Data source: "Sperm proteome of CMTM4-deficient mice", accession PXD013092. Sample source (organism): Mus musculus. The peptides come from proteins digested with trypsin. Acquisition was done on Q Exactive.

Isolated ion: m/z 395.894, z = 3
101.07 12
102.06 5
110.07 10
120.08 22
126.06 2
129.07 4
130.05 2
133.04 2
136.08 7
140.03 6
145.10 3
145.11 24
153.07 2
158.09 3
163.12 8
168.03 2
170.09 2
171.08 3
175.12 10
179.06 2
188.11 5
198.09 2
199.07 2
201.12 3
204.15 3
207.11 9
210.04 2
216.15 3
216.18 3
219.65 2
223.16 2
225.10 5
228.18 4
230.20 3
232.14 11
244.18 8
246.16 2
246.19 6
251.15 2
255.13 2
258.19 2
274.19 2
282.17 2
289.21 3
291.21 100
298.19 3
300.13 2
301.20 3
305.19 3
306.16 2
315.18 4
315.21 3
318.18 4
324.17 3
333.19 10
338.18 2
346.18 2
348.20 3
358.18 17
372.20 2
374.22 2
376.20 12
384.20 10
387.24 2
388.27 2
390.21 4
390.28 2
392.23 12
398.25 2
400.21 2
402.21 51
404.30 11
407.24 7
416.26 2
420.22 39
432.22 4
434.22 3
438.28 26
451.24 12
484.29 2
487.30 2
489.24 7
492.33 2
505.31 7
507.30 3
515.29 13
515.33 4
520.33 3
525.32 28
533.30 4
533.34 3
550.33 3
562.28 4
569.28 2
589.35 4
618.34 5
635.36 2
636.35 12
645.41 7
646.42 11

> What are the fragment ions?
291.21 y1 +K[iTRAQ4plex]; 438.28 y2 +F; 219.65 y2++; 525.32 y3 +S; 232.14 b1 +[iTRAQ4plex]-S; 333.19 b2 +T; 420.22 b3 +S; 533.30 b4 +I; 274.19 y1-NH3; 507.30 y3-H2O; 635.36 y4-H2O; 636.35 y4-NH3; 318.18 y4-H2O++; 315.18 b2-H2O; 402.21 b3-H2O; 515.29 b4-H2O; 204.15 a1; 305.19 a2; 392.23 a3; 505.31 a4; 101.07 imm(Q); 120.08 imm(F); 145.11 cleaved tag

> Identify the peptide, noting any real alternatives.
[iTRAQ4plex]-STSIQSFK[iTRAQ4plex]
Posterior probability: 99%